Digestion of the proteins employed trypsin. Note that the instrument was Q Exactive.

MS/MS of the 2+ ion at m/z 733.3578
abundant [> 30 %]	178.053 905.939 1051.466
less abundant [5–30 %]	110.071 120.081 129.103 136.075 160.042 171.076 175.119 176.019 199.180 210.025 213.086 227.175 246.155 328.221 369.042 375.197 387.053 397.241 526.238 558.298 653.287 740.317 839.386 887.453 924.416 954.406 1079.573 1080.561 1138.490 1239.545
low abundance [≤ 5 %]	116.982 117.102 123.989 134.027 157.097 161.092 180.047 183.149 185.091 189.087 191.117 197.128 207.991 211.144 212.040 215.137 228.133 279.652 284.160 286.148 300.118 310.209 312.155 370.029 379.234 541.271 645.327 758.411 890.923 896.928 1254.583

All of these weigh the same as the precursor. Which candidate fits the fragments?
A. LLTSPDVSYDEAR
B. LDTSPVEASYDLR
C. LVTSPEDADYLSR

Answer: A (LLTSPDVSYDEAR). b and y ions matched: 13 for A, 1 for B and 2 for C.

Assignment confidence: very high
Fragment ions:
175.119 → y1
246.155 → y2
375.197 → y3
653.287 → y5
740.317 → y6
839.386 → y7
954.406 → y8
1051.466 → y9
526.238 → y9++
1138.490 → y10
1239.545 → y11
227.175 → b2
328.221 → b3
310.209 → b3-H2O
397.241 → b4-H2O
199.180 → a2
300.118 → int. SPD
312.155 → int. PDV
136.075 → imm Y